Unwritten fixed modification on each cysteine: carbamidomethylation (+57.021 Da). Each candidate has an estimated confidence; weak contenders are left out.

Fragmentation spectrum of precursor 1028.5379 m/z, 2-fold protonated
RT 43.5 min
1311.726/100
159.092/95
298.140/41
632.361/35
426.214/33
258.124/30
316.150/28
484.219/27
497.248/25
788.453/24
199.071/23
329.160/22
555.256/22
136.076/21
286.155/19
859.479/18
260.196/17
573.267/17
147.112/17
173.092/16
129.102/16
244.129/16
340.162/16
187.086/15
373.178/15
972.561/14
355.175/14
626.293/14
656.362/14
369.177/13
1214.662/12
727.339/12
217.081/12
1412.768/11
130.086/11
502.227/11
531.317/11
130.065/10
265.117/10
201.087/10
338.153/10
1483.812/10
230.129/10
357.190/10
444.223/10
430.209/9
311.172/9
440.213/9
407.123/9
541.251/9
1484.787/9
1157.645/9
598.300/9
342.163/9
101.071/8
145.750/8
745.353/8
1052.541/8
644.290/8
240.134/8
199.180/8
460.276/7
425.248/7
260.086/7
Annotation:
| m/z | ion |
|---|---|
| 101.071 | imm(Q) |
| 129.102 | y1-H2O+ |
| 130.086 | y1-NH3+ |
| 147.112 | y1+ |
| 159.092 | imm(W) |
| 173.092 | AT internal |
| 199.071 | b2-H2O+ |
| 201.087 | AE internal |
| 217.081 | b2+ |
| 230.129 | WA-CO internal |
| 244.129 | AAT internal |
| 258.124 | WA internal |
| 260.196 | y2+ |
| 286.155 | VW internal |
| 298.140 | b3-H2O+ |
| 316.150 | b3+ |
| 329.160 | WAA internal |
| 340.162 | PGGQ internal |
| 357.190 | VWA internal |
| 430.209 | WAAT internal |
| 444.223 | SVWA internal |
| 460.276 | y4+ |
| 484.219 | b4-H2O+ |
| 502.227 | b4+ |
| 531.317 | y5+ |
| 555.256 | b5-H2O+ |
| 573.267 | b5+ |
| 626.293 | b6-H2O+ |
| 632.361 | y6+ |
| 656.362 | y14++ |
| 727.339 | b7-H2O+ |
| 745.353 | b7+ |
| 788.453 | y8+ |
| 859.479 | y9+ |
| 972.561 | y10+ |
| 1157.645 | y12+ |
| 1214.662 | y13+ |
| 1311.726 | y14+ |
| 1412.768 | y15+ |
| 1483.812 | y16+ |
Likeliest peptide: ESVWAATPGGQLAGVTAAEIK
How sure: 99%
Calculated monoisotopic mass: 2055.0637 Da
Mass error: -1.2 ppm
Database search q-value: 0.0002
From protein: Profilin (PROF2, B5X5I8)
Residues: 31-51
Protein's organism: Salmo salar
Order taken from the database: E1-S2, G10-Q11, G14-V15, A18-E19

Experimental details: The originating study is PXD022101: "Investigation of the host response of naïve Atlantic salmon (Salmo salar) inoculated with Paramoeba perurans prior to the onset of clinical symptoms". Sampled organism(s): Salmo salar. The sample: material: blood serum. The protease used was trypsin. The instrument was Q Exactive, and the fragmentation method was HCD.